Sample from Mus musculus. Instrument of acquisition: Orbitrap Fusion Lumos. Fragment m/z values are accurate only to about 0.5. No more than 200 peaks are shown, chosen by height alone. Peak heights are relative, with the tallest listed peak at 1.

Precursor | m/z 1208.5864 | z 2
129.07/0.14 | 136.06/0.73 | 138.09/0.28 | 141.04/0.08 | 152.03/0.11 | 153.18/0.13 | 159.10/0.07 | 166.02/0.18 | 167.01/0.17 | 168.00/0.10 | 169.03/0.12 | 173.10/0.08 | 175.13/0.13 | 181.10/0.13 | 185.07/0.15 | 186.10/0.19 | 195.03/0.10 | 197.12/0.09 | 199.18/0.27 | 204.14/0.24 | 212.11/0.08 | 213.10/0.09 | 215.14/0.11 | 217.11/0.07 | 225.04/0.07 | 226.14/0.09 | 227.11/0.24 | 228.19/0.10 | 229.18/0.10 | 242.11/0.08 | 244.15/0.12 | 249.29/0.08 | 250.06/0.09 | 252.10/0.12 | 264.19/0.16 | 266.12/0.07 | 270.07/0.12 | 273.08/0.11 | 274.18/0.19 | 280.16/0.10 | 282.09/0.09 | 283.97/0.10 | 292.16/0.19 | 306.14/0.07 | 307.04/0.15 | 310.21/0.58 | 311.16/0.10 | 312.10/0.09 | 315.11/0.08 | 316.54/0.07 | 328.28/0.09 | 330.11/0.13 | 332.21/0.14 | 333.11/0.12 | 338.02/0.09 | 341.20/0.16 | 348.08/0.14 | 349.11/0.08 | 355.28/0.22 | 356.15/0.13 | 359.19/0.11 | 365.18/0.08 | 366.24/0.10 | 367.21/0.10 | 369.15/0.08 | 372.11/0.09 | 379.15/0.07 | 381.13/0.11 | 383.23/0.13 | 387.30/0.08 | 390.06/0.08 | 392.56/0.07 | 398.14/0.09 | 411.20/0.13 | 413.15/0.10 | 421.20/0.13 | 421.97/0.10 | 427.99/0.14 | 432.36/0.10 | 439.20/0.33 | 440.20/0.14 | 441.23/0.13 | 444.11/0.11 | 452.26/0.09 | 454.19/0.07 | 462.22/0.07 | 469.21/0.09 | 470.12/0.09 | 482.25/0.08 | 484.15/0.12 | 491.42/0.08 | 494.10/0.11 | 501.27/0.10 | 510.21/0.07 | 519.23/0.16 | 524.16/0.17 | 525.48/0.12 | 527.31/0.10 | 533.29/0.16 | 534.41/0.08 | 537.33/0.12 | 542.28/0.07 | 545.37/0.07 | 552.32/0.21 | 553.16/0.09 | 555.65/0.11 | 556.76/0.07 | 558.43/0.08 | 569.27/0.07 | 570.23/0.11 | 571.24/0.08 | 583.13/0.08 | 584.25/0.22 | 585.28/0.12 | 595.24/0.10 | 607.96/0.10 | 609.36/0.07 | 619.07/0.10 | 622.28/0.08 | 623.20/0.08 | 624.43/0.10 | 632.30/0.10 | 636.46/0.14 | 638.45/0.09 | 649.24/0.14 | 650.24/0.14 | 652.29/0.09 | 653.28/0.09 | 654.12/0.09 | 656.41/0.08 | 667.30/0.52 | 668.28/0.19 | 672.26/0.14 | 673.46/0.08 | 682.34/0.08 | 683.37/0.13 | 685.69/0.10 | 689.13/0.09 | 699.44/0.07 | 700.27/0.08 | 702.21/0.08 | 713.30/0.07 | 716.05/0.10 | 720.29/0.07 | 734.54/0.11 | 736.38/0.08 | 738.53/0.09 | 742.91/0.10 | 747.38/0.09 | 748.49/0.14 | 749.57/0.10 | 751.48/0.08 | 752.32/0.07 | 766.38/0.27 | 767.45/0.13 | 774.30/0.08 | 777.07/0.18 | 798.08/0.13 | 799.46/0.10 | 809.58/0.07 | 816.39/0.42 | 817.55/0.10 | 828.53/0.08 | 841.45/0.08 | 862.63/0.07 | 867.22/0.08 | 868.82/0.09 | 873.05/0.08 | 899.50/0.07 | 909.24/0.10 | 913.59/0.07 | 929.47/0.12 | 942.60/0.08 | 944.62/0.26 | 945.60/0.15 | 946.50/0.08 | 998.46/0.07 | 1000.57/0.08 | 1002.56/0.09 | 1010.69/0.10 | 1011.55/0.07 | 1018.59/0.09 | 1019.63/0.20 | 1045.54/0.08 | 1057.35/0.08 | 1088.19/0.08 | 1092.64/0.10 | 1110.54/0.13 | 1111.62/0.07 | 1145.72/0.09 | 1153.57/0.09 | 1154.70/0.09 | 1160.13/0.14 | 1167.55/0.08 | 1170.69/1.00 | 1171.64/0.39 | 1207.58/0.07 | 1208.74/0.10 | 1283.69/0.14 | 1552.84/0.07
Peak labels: {"175.13": "y1 +R", "533.29": "y5", "816.39": "y8 +PGE", "944.62": "y9 +K", "1170.69": "y11 +PE", "1283.69": "y12 +I", "199.18": "b2 +TP", "328.28": "b3 +E", "570.23": "b5 +EI", "181.10": "b2-H2O", "310.21": "b3-H2O", "439.20": "b4-H2O", "552.32": "b5-H2O", "667.30": "b6-H2O", "766.38": "b7-H2O", "542.28": "a5", "553.16": "b5-H2O 13C", "668.28": "b6-H2O 13C", "767.45": "b7-H2O 13C", "817.55": "y8 13C", "945.60": "y9 13C", "1171.64": "y11 13C"}
Likeliest peptide: TPEEIDVPAT(ph)IPEKPGELSASR
Match probability: 75%
Other possibilities: T(ph)PEEIDVPATIPEKPGELSASR (25%)
The doubt is over which residue is modified.
Source protein: Ras-specific guanine nucleotide-releasing factor 1 (Rasgrf1, P27671) | Position in protein: 798-819 | Observed mass: 2415.158 Da